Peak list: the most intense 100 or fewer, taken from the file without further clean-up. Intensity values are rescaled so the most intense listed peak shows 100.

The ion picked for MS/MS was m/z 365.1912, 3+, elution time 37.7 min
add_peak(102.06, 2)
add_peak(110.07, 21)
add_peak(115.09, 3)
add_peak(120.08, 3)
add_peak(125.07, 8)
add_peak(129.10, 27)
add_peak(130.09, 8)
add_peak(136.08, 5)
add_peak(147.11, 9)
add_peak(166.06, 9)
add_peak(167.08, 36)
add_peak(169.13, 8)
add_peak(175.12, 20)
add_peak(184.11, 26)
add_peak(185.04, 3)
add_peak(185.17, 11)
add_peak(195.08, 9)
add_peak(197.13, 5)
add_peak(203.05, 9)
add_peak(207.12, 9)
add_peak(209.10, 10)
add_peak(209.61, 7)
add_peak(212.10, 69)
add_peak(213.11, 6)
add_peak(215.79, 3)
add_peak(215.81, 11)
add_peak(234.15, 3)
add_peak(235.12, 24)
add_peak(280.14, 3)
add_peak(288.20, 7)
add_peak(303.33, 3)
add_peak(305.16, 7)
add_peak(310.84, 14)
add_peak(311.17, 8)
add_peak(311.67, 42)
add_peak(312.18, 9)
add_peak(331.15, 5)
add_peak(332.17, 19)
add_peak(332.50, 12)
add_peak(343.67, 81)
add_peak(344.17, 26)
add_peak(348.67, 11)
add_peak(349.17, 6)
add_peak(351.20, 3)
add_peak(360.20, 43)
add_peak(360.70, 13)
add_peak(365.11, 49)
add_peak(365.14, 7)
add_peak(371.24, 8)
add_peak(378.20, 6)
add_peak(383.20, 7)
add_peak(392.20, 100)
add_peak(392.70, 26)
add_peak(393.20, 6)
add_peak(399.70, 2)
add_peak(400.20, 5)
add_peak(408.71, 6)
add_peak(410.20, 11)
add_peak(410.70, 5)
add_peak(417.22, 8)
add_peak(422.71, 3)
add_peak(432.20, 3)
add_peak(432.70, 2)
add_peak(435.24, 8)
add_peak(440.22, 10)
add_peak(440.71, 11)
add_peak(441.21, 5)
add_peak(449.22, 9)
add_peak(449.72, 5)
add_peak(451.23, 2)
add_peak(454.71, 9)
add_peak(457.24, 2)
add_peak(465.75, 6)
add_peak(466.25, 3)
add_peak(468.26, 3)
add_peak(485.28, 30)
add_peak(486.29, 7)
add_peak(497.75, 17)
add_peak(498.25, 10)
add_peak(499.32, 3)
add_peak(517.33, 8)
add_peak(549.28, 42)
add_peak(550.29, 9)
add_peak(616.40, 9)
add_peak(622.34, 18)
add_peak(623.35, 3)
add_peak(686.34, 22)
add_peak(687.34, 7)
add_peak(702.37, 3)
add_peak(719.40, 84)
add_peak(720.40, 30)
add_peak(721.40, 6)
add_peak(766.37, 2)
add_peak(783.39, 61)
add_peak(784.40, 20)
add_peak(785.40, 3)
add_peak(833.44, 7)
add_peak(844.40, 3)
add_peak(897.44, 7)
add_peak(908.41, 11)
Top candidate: VPNPHNM[+15.9949]IR (0.99)
Mods: oxidation on M7
Calculated mass: 1092.5498 Da
Explained intensity: 63%
Neutral mass: 1092.552 Da
Order not fixed by the main ion series: none
Ions assigned: 392.20: y6++, 719.40: y6-CH4SO, 343.67: y5++, 783.39: y6, 360.20: y6-CH4SO++, 549.28: y4, 311.67: y5-CH4SO++, 720.40: y6-CH4SO iso1, 485.28: y4-CH4SO, 392.70: y6++ iso1, 344.17: y5++ iso1, 686.34: y5, 110.07: imm. H, 175.12: y1, 784.40: y6 iso1, 332.17: y8+++, 622.34: y5-CH4SO, 497.75: y8++, 360.70: y6-CH4SO++ iso1, 332.50: y8+++ iso1, 440.71: y7-NH3++, 498.25: y8++ iso1, 550.29: y4 iso1, 449.22: y7++, 312.18: y5-CH4SO++ iso1, 371.24: y3-CH4SO, 417.22: y7-CH4SO++, 435.24: y3, 169.13: a2, 288.20: y2, 486.29: y4-CH4SO iso1, 833.44: y7-CH4SO, 687.34: y5 iso1, 897.44: y7, 349.17: internal NPH, 393.20: y6++ iso2, 465.75: y8-CH4SO++, 721.40: y6-CH4SO iso2, 441.21: y7-NH3++ iso1, 197.13: b2, 449.72: y7++ iso1, 466.25: y8-CH4SO++ iso1, 785.40: y6 iso2, 623.35: y5-CH4SO iso1, 766.37: y6-NH3

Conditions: The peptides result from digestion with trypsin.